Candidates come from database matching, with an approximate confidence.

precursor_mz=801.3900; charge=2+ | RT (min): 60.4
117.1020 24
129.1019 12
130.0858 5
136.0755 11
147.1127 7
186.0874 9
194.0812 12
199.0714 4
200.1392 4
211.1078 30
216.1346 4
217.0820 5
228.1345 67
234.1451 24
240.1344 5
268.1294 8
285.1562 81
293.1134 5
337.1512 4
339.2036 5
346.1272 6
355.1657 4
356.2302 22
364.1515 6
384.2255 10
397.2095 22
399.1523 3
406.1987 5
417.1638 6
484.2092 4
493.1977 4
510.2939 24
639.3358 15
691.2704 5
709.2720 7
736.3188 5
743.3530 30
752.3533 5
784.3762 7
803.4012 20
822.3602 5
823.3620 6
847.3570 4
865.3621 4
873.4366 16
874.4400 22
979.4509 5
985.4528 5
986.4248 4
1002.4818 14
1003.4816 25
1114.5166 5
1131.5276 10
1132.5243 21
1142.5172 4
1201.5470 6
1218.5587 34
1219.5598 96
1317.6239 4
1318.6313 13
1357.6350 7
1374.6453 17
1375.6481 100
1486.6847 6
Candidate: VQGVSQ(+0.98)EAYELYSK [fairly high]
Mods: deamidation on Q6 | Monoisotopic mass: 1600.7621 Da | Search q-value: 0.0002 | Precursor neutral mass: 1600.765 Da | Residues whose order the peaks leave open: V1-Q2, A8-Y9
Assignments: 147.11: y1, 234.15: y2, 397.21: y3, 510.29: y4, 639.34: y5, 873.44: y7, 1002.48: y8, 1131.53: y9, 1218.56: y10, 1317.62: y11, 1374.65: y12, 228.13: b2, 285.16: b3, 384.23: b4, 129.10: y1-18, 130.09: y1-17, 216.13: y2-18, 985.45: y8-17, 211.11: b2-17, 268.13: b3-17, 200.14: a2, 356.23: a4, 186.09: internal QG, 199.07: internal SQ(+0.98)-18, 217.08: internal SQ(+0.98), 293.11: internal YE, 346.13: internal SQ(+0.98)E, 364.15: internal EAY, 406.20: internal YEL, 417.16: internal SQ(+0.98)EA, 493.20: internal Q(+0.98)EAY, 136.08: Y immonium

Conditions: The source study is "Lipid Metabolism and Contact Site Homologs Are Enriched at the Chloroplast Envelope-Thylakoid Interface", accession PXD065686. Derived from Lathyrus oleraceus. Conditions of this sample: material: chloroplast membrane fraction; extract: sucrose gradient membrane fraction, in-gel tryptic digest. Protein digestion was performed with trypsin. The instrument used was Orbitrap Eclipse.